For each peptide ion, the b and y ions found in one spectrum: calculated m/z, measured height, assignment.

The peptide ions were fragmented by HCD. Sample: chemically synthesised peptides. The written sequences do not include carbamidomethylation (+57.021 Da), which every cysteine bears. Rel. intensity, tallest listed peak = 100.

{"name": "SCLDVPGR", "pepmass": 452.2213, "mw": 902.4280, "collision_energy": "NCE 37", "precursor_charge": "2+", "msms": {"175.12": [36, "y1"],"232.14": [5, "y2"],"248.07": [42, "b2"],"329.19": [54, "y3"],"361.15": [2, "b3"],"428.26": [100, "y4"],"476.18": [3, "b4"],"543.29": [53, "y5"],"656.37": [47, "y6"],"816.40": [2, "y7"]}}

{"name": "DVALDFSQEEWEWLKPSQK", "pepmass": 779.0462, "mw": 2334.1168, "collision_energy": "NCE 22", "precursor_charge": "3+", "msms": {"147.11": [1, "y1"],"215.10": [41, "b2"],"286.14": [47, "b3"],"399.22": [10, "b4"],"443.76": [1, "y7(2+)"],"459.26": [11, "y4"],"508.28": [1, "y8(2+)"],"514.25": [6, "b5"],"587.35": [4, "y5"],"601.32": [2, "y9(2+)"],"661.32": [3, "b6"],"665.84": [2, "y10(2+)"],"700.44": [1, "y6"],"730.36": [4, "y11(2+)"],"748.35": [1, "b7"],"794.39": [6, "y12(2+)"],"837.91": [27, "y13(2+)"],"886.51": [2, "y7"],"911.44": [35, "y14(2+)"],"968.96": [100, "y15(2+)"],"1015.56": [1, "y8"],"1025.50": [54, "y16(2+)"],"1030.98": [1, "b17(2+)"],"1061.02": [93, "y17(2+)"],"1201.64": [1, "y9"],"1330.68": [1, "y10"],"1449.62": [1, "b12"],"1459.72": [1, "y11"]}}

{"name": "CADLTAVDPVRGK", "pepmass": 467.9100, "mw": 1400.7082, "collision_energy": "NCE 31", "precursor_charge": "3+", "msms": {"147.11": [8, "y1"],"204.13": [1, "y2"],"230.16": [1, "y4(2+)"],"232.08": [8, "b2"],"278.68": [50, "y5(2+)"],"336.20": [8, "y6(2+)"],"347.10": [22, "b3"],"360.24": [3, "y3"],"385.73": [6, "y7(2+)"],"421.25": [5, "y8(2+)"],"459.30": [11, "y4"],"460.19": [3, "b4"],"471.77": [8, "y9(2+)"],"528.31": [3, "y10(2+)"],"556.36": [100, "y5"],"561.23": [5, "b5"],"585.83": [5, "y11(2+)"],"621.35": [3, "y12(2+)"],"628.31": [2, "b12(2+)"],"632.27": [12, "b6"],"671.38": [39, "y6"],"770.45": [13, "y7"],"841.49": [7, "y8"],"942.54": [4, "y9"]}}

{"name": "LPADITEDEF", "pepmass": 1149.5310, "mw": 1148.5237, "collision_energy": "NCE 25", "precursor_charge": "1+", "msms": {"211.14": [8, "b2"],"282.18": [5, "b3"],"295.13": [1, "y2"],"397.21": [100, "b4"],"410.16": [3, "y3"],"510.29": [91, "b5"],"539.20": [3, "y4"],"611.34": [40, "b6"],"640.25": [12, "y5"],"740.38": [51, "b7"],"753.33": [9, "y6"],"855.41": [94, "b8"],"868.36": [5, "y7"],"939.39": [3, "y8"],"984.45": [81, "b9"],"1036.45": [34, "y9"]}}

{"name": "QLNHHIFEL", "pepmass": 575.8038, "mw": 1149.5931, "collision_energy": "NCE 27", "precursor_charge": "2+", "msms": {"132.10": [50, "y1"],"372.20": [49, "b6(2+)"],"408.21": [43, "y3"],"445.74": [49, "b7(2+)"],"493.25": [17, "b4"],"510.26": [100, "b8(2+)"],"630.31": [69, "b5"],"658.36": [18, "y5"],"743.39": [78, "b6"],"795.41": [22, "y6"],"890.46": [35, "b7"],"909.46": [40, "y7"],"1019.51": [28, "b8"]}}